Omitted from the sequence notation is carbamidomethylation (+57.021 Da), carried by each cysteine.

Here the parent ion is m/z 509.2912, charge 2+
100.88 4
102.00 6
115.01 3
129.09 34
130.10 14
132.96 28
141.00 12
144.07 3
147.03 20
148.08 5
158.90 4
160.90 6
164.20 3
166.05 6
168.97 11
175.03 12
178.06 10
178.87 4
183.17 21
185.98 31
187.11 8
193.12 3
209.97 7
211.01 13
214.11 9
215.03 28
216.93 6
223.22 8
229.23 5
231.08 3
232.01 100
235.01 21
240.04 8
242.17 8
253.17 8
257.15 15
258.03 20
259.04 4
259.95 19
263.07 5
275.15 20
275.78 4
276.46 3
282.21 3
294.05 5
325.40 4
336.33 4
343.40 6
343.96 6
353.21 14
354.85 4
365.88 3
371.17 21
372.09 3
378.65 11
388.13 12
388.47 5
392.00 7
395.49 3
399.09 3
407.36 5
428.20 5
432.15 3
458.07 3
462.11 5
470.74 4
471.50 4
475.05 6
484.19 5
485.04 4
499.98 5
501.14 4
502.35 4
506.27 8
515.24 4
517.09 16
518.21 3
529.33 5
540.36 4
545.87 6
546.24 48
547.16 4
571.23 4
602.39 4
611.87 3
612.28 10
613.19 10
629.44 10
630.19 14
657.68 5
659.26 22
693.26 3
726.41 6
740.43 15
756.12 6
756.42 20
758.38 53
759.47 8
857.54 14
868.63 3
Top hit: CVEQILKK, probability 0.99
Modifications: only the fixed ones
Chemical formula: C44H80N12O13S
Monoisotopic mass: 1016.5689 Da
Explained intensity: 37%
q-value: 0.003
Precursor neutral mass: 1016.568 Da
Labelled peaks: 129.09 y1-H2O, 132.96 a1, 147.03 y1, 232.01 a2, 257.15 y2-H2O, 259.95 b2, 275.15 y2, 388.13 y3, 517.09 b4, 518.21 b4 iso1, 612.28 y5-NH3 or b5-H2O, 613.19 b5-NH3, 629.44 y5, 630.19 b5, 758.38 y6, 759.47 y6 iso1, 857.54 y7

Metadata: Protein cleavage by trypsin. Tandem mass spectra were obtained by HCD. Fragments were measured at unit resolution, so match them within 0.5 m/z.